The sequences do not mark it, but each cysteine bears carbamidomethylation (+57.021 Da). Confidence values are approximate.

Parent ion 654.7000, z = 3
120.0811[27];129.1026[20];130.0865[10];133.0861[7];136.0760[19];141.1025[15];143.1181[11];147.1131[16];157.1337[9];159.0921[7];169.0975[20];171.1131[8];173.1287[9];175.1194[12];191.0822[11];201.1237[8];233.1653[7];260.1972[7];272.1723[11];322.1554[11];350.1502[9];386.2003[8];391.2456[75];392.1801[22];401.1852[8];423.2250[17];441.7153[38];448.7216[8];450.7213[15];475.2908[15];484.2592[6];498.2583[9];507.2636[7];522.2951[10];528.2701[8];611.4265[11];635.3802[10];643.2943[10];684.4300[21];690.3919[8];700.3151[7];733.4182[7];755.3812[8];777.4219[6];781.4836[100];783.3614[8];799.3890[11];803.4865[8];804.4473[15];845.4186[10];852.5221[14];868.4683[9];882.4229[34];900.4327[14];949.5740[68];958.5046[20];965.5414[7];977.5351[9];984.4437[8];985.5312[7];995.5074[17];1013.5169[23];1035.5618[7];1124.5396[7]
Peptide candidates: {"VPGHHN[Deamidated]GVTIPAPPLDVLK": "very high, 99%"}
PTMs: deamidation on N6 | Formula: C90H144N24O25 | Bond coverage: 11 of 18 | Organism: Homo sapiens | Residues the ladder does not order: V1-H5, P14-V17
Labelled peaks:
m/z 781.4836: y7
m/z 391.2456: y7 2+
m/z 949.5740: y9
m/z 441.7153: b9-H2O 2+
m/z 882.4229: b9-H2O
m/z 1013.5169: b10
m/z 684.4300: y6
m/z 129.1026: y1-H2O
m/z 169.0975: int PA
m/z 423.2250: int PPLD
m/z 995.5074: b10-H2O
m/z 147.1131: y1
m/z 141.1025: int PA-CO
m/z 450.7213: b9 2+
m/z 475.2908: y9 2+
m/z 900.4327: b9
m/z 852.5221: y8
m/z 322.1554: b6 2+
m/z 799.3890: b8
m/z 635.3802: int PPLDVL
m/z 522.2951: int PPLDV
m/z 130.0865: y1-NH3
m/z 643.2943: b6
m/z 498.2583: b10-H2O 2+
m/z 173.1287: int VT-CO
m/z 201.1237: int VT
m/z 528.2701: b5
m/z 507.2636: b10 2+
m/z 700.3151: b7
m/z 260.1972: y2

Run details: Sample species: Homo sapiens. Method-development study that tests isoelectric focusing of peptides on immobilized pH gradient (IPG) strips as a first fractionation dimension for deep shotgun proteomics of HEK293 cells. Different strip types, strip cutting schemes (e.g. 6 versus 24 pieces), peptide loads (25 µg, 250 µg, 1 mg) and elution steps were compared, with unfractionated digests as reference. The digestion used trypsin. Which fragmentation method? HCD.